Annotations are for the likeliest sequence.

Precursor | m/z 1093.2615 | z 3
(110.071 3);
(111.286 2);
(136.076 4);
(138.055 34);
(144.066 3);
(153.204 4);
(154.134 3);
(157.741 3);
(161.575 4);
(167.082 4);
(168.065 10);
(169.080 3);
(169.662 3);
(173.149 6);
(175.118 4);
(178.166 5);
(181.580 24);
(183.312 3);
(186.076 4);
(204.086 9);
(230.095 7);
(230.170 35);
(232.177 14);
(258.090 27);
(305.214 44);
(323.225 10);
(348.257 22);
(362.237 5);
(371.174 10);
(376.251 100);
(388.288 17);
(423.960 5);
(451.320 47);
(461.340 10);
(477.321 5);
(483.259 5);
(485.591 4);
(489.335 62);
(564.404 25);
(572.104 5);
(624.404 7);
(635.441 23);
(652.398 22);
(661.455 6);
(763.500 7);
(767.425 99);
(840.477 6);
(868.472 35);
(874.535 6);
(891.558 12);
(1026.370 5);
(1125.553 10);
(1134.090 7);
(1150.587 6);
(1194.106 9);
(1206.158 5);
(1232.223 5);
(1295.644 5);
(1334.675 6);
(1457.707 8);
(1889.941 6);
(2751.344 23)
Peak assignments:
b1+ 376.25
b4+ 767.43
b2+ 489.34
y1+ 451.32
cleaved tag 305.21
b5+ 868.47
int PC(cam) 258.09
y2+ 564.40
y3+ 635.44
a1+ 348.26
b3+ 652.40
y5+ 891.56
int PC(cam)I 371.17
a2+ 461.34
b7+ 1125.55
b15++ 1194.11
y4+ 763.50
a3+ 624.40
int PC(cam)-CO 230.10
y5-NH3+ 874.54
a5+ 840.48
imm(Y) 136.08
Sequence: (tmtpro)-AIYDTPC(cam)IQAESDK(tmtpro)WQQALK(tmtpro), probability 99%
Chemical formula: C128[13C]21H236N30[15N]6O43S; Theoretical neutral mass: 3276.7634 Da; Share of listed intensity explained: 65%; Bonds covered: 11 of 19; Neutral mass: 3276.763 Da

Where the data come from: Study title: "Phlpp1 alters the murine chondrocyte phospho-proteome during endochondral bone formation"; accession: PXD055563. The sample originates from Mus musculus. Experimental condition: material: chondrocytes; extract: total protein (unenriched); fraction: 08. Protease: trypsin. Acquisition was done on Orbitrap Fusion Lumos.